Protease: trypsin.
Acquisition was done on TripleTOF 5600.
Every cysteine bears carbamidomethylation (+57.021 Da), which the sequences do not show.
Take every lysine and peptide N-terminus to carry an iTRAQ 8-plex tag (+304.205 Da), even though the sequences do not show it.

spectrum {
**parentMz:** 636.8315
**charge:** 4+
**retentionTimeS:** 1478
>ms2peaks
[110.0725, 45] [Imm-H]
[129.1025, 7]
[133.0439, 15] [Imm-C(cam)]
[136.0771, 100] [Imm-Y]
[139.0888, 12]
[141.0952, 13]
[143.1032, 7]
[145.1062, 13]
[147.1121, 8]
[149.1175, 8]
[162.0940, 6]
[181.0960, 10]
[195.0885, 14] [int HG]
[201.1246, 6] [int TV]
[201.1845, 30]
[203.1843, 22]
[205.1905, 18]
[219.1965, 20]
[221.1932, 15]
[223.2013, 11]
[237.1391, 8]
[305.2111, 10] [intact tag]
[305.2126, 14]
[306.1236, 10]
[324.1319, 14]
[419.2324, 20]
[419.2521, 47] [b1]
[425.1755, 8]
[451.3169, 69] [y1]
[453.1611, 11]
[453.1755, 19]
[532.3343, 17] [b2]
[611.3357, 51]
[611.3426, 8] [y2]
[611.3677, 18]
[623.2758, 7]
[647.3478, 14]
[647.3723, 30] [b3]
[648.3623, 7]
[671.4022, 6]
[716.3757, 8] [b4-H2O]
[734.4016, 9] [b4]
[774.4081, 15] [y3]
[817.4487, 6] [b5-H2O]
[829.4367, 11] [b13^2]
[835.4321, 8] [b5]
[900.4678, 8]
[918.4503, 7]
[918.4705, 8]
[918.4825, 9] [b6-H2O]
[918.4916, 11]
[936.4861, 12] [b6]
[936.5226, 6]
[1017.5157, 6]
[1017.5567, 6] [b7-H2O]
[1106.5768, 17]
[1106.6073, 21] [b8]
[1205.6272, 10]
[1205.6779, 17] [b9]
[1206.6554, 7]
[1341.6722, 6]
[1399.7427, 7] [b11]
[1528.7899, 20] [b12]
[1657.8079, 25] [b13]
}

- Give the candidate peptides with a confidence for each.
  NLDSTTVAVHGEEIYCK
Probability: 0.99

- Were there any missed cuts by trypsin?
  Zero missed sites.

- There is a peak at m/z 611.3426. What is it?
  The ion y2 gives the peak at m/z 611.3426; it corresponds to the last 2 residues (CK), charge 1+.